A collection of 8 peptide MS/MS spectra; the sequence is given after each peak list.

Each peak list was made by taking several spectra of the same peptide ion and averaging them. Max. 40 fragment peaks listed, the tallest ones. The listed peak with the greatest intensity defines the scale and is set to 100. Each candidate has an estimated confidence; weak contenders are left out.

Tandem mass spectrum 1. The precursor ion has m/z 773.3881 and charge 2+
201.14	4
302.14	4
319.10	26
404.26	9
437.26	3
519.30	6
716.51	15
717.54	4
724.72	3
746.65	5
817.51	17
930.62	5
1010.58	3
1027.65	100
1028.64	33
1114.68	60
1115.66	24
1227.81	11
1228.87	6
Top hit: M[Oxidation]GNISPLTGANGEIR [90%]
Modifications: oxidation on M1 | Calculated mass: 1544.7617 Da | Bond coverage: 6 of 14
Explained peaks:
201.14	4	unassigned
302.14	4	b3-NH3
319.10	26	b3
404.26	9	a4
437.26	3	unassigned
519.30	6	b5
716.51	15	y7
717.54	4	y7 iso1
724.72	3	unassigned
746.65	5	unassigned
817.51	17	y8
930.62	5	y9
1010.58	3	y10-NH3
1027.65	100	y10
1028.64	33	y10 iso1
1114.68	60	y11
1115.66	24	y11 iso1
1227.81	11	y12
1228.87	6	y12 iso1

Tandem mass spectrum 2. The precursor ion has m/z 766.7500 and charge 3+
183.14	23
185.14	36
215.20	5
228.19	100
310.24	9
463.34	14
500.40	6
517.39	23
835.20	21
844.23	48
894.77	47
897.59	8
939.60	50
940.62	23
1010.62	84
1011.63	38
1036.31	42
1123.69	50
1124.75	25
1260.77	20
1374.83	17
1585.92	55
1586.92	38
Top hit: NIVLATTPNGGHLAFFQGLTAR [90%]
Modifications: none | Calculated mass: 2297.2280 Da | Bond coverage: 10 of 21
Explained peaks:
183.14	23	unassigned
185.14	36	unassigned
215.20	5	unassigned
228.19	100	b2
310.24	9	b3-NH3
463.34	14	unassigned
500.40	6	y5-NH3
517.39	23	y5
835.20	21	y16-H2O++
844.23	48	y16++
894.77	47	y17++
897.59	8	unassigned
939.60	50	y8
940.62	23	y8 iso1
1010.62	84	y9
1011.63	38	y9 iso1
1036.31	42	y20++
1123.69	50	y10
1124.75	25	y10 iso1
1260.77	20	y11
1374.83	17	y13
1585.92	55	y15
1586.92	38	y15 iso1

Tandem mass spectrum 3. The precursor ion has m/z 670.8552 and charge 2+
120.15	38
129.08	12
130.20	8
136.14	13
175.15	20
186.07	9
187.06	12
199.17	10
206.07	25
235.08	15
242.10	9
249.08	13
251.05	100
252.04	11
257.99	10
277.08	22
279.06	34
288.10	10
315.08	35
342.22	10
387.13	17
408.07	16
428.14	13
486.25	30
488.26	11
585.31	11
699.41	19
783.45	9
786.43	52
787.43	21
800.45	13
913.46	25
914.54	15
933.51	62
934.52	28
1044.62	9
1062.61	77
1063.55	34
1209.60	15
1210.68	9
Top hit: MFEFSNVVVLR [99%]
Modifications: none | Calculated mass: 1339.6958 Da | Bond coverage: 10 of 10
Explained peaks:
120.15	38	Imm-F
129.08	12	unassigned
130.20	8	unassigned
136.14	13	unassigned
175.15	20	y1
186.07	9	unassigned
187.06	12	unassigned
199.17	10	unassigned
206.07	25	unassigned
235.08	15	unassigned
242.10	9	unassigned
249.08	13	unassigned
251.05	100	a2
252.04	11	unassigned
257.99	10	unassigned
277.08	22	unassigned
279.06	34	b2
288.10	10	y2
315.08	35	unassigned
342.22	10	unassigned
387.13	17	y3
408.07	16	b3
428.14	13	unassigned
486.25	30	y4
488.26	11	unassigned
585.31	11	y5
699.41	19	y6
783.45	9	unassigned
786.43	52	y7
787.43	21	y7 iso1
800.45	13	unassigned
913.46	25	unassigned
914.54	15	unassigned
933.51	62	y8
934.52	28	y8 iso1
1044.62	9	y9-H2O
1062.61	77	y9
1063.55	34	y9 iso1
1209.60	15	y10
1210.68	9	y10 iso1

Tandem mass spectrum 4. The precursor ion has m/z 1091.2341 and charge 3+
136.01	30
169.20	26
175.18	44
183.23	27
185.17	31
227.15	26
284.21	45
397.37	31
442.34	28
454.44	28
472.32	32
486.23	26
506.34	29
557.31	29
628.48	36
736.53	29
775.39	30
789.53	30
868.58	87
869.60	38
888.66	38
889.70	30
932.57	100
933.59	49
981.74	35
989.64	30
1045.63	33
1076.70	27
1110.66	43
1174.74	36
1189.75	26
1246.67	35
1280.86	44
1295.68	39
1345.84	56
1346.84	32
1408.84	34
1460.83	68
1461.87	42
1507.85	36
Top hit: RADVDAFLTSLGVDPGELAGLELPVTVDVM[Oxidation]R [99%]
Modifications: oxidation on M30 | Calculated mass: 3270.6806 Da | Bond coverage: 16 of 30
Explained peaks:
136.01	30	unassigned
169.20	26	unassigned
175.18	44	y1
183.23	27	unassigned
185.17	31	unassigned
227.15	26	unassigned
284.21	45	unassigned
397.37	31	unassigned
442.34	28	b4
454.44	28	unassigned
472.32	32	unassigned
486.23	26	unassigned
506.34	29	unassigned
557.31	29	b5
628.48	36	b6
736.53	29	y6
775.39	30	b7
789.53	30	unassigned
868.58	87	unassigned
869.60	38	unassigned
888.66	38	b8
889.70	30	unassigned
932.57	100	y8
933.59	49	y8 iso1
981.74	35	unassigned
989.64	30	b9
1045.63	33	y9
1076.70	27	b10
1110.66	43	unassigned
1174.74	36	y10
1189.75	26	b11
1246.67	35	b12
1280.86	44	unassigned
1295.68	39	unassigned
1345.84	56	b13
1346.84	32	b13 iso1
1408.84	34	unassigned
1460.83	68	b14
1461.87	42	b14 iso1
1507.85	36	unassigned

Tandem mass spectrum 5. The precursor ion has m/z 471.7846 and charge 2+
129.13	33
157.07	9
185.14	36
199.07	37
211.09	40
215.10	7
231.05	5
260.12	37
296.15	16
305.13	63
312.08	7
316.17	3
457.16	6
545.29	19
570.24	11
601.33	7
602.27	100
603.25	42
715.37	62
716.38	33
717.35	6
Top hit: LNIGGEVIK [99%]
Modifications: none | Calculated mass: 941.5546 Da | Bond coverage: 4 of 8
Explained peaks:
129.13	33	y1-H2O
157.07	9	unassigned
185.14	36	unassigned
199.07	37	unassigned
211.09	40	b2-NH3
215.10	7	unassigned
231.05	5	unassigned
260.12	37	y2
296.15	16	unassigned
305.13	63	unassigned
312.08	7	unassigned
316.17	3	unassigned
457.16	6	unassigned
545.29	19	y5
570.24	11	unassigned
601.33	7	unassigned
602.27	100	y6
603.25	42	y6 iso1
715.37	62	y7
716.38	33	y7 iso1
717.35	6	unassigned

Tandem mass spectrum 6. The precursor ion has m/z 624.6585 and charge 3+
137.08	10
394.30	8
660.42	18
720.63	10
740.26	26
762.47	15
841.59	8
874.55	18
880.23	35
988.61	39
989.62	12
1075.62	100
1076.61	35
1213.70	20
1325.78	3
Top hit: LYVGNLHSNITEDQLR [90%]
Modifications: none | Calculated mass: 1870.9537 Da | Bond coverage: 6 of 15
Explained peaks:
137.08	10	unassigned
394.30	8	unassigned
660.42	18	y5 or b6
720.63	10	y12++
740.26	26	y13-H2O++ or y13-NH3++
762.47	15	unassigned
841.59	8	unassigned
874.55	18	y7
880.23	35	y15++
988.61	39	y8
989.62	12	y8 iso1
1075.62	100	y9
1076.61	35	y9 iso1
1213.70	20	unassigned
1325.78	3	y11

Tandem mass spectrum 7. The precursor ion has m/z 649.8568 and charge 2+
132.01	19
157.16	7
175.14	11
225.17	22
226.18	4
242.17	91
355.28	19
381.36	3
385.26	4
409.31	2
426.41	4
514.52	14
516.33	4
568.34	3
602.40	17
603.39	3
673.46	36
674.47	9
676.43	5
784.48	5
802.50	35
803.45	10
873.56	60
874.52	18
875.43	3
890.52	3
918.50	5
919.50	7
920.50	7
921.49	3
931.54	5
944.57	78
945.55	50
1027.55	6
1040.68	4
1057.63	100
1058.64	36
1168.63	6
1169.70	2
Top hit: LQLAAEALEANR [99%]
Modifications: none | Calculated mass: 1297.6990 Da | Bond coverage: 7 of 11
Explained peaks:
132.01	19	unassigned
157.16	7	y1-H2O
175.14	11	y1
225.17	22	b2-NH3
226.18	4	unassigned
242.17	91	b2
355.28	19	b3
381.36	3	unassigned
385.26	4	unassigned
409.31	2	b4-NH3
426.41	4	b4
514.52	14	unassigned
516.33	4	unassigned
568.34	3	unassigned
602.40	17	y5
603.39	3	y5 iso1
673.46	36	y6
674.47	9	y6 iso1
676.43	5	unassigned
784.48	5	y7-H2O
802.50	35	y7
803.45	10	y7 iso1
873.56	60	y8
874.52	18	y8 iso1
875.43	3	unassigned
890.52	3	unassigned
918.50	5	unassigned
919.50	7	unassigned
920.50	7	unassigned
921.49	3	unassigned
931.54	5	unassigned
944.57	78	y9
945.55	50	y9 iso1
1027.55	6	unassigned
1040.68	4	y10-NH3
1057.63	100	y10
1058.64	36	y10 iso1
1168.63	6	y11-NH3
1169.70	2	y11-NH3 iso1

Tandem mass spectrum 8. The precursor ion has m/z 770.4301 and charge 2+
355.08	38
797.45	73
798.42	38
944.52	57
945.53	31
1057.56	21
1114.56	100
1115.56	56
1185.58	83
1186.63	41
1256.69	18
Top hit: PGEAAGLFPEAVLLR [90%]
Modifications: none | Calculated mass: 1538.8457 Da | Bond coverage: 6 of 14
Explained peaks:
355.08	38	b4
797.45	73	y7
798.42	38	y7 iso1
944.52	57	y8
945.53	31	y8 iso1
1057.56	21	y9
1114.56	100	y10
1115.56	56	y10 iso1
1185.58	83	y11
1186.63	41	y11 iso1
1256.69	18	y12

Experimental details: The specimen is from Zea mays. Peptide fragmentation: HCD. Expect fragment mass errors of up to 0.5 m/z.